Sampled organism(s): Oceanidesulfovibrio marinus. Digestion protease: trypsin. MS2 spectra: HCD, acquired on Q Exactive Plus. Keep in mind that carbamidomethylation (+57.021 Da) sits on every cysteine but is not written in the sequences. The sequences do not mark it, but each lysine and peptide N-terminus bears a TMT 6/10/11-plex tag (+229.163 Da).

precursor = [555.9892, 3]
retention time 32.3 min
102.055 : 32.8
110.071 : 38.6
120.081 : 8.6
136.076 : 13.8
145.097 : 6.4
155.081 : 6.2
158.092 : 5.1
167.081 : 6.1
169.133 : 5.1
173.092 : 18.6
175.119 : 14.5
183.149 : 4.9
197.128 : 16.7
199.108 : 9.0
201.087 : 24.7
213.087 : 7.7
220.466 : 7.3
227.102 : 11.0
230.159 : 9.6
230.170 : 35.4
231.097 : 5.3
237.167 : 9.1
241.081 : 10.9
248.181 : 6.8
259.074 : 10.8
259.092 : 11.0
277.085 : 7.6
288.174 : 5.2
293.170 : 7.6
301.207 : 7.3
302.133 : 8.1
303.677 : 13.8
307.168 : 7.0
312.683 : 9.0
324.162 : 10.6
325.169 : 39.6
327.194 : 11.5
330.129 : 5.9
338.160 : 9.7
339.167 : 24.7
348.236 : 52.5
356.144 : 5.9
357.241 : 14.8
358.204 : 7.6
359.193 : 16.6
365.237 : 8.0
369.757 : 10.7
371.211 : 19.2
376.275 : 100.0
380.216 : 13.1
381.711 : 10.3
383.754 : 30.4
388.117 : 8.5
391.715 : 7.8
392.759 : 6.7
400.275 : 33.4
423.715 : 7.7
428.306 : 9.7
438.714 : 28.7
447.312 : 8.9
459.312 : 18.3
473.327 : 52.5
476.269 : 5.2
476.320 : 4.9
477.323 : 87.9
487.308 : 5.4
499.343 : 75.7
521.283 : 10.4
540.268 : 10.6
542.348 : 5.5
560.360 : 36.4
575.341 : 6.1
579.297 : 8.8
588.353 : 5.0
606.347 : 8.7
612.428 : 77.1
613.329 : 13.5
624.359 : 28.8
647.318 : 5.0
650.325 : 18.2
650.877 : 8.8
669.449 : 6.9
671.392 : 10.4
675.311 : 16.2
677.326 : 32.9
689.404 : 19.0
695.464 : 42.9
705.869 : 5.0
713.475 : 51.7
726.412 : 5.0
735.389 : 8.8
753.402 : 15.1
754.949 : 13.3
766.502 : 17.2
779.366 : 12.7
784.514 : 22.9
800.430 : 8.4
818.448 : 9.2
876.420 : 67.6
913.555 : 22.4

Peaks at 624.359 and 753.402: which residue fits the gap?
The gap comes to 129.043. The residue that fits is glutamate (E), residue mass 129.043.

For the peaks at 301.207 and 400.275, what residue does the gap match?
A gap of 99.068 fits valine (V), residue mass 99.068.

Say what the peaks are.
  376.28 y1 +K
  477.32 y2 +T
  624.36 y3 +M(+15.99)
  312.68 y3^2+
  753.40 y4 +E
  301.21 b1 +A
  400.28 b2 +V
  499.34 b3 +V
  612.43 b4 +L
  713.48 b5 +T
  784.51 b6 +A
  913.56 b7 +E
  459.31 y2-18
  230.16 y2-18^2+
  560.36 y3-64
  606.35 y3-18
  303.68 y3-18^2+
  689.40 y4-64
  735.39 y4-18
  818.45 y5-64
  695.46 b5-18
  766.50 b6-18
  302.13 int TAE
  330.13 int AEE
  102.06 E immonium
  230.17 whole tag

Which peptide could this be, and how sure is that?
AVVLTAEEM(+15.99)TK
Confidence: very strong

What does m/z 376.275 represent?
Assignment for m/z 376.275: y1, i.e. the last residue (K), charge 1+.

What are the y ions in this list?
y1, y2, y3 and y4.

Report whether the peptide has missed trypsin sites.
No.

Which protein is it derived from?
Homocysteine biosynthesis enzyme sulfur-incorporation domain-containing protein (DQK91_03270, A0A6P1ZK58), residues 35 to 45.